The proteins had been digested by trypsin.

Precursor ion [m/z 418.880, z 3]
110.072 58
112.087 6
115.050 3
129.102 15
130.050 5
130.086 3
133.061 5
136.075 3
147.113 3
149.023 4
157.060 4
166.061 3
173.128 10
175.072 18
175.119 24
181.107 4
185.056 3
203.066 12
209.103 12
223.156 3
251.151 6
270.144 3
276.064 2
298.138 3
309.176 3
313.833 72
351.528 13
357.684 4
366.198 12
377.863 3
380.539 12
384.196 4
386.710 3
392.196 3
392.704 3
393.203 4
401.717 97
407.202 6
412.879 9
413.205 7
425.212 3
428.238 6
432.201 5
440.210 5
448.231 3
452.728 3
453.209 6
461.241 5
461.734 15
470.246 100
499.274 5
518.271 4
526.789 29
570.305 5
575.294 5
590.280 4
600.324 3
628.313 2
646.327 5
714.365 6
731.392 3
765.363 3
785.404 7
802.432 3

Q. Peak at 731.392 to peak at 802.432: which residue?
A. Observed difference: 71.040. Matching residue: alanine (A). Residue mass: 71.037.

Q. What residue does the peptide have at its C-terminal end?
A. Arginine [R].

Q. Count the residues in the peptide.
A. It has 11 residues.

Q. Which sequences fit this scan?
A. DSLHANTANRR (0.99)

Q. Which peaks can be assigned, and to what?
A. 110.072 (imm. H); 112.087 (imm. R-17); 175.072 (a2); 175.119 (y1); 181.107 (int HA-28); 185.056 (b2-18); 203.066 (b2); 209.103 (int HA); 223.156 (int LH-28); 251.151 (int LH); 298.138 (b3-18); 309.176 (y5^2); 313.833 (y8^3); 351.528 (y9^3); 357.684 (y6-17^2); 366.198 (y6^2); 380.539 (y10^3); 393.203 (y7-17^2); 401.717 (y7^2); 412.879 (parent-18^3); 413.205 (parent-17^3); 425.212 (a4); 428.238 (y3-17); 453.209 (b4); 461.241 (y8-18^2); 461.734 (y8-17^2); 470.246 (y8^2); 499.274 (y4-17); 518.271 (y9-17^2); 526.789 (y9^2); 570.305 (y10^2); 600.324 (y5-17); 714.365 (y6-17); 731.392 (y6); 785.404 (y7-17); 802.432 (y7)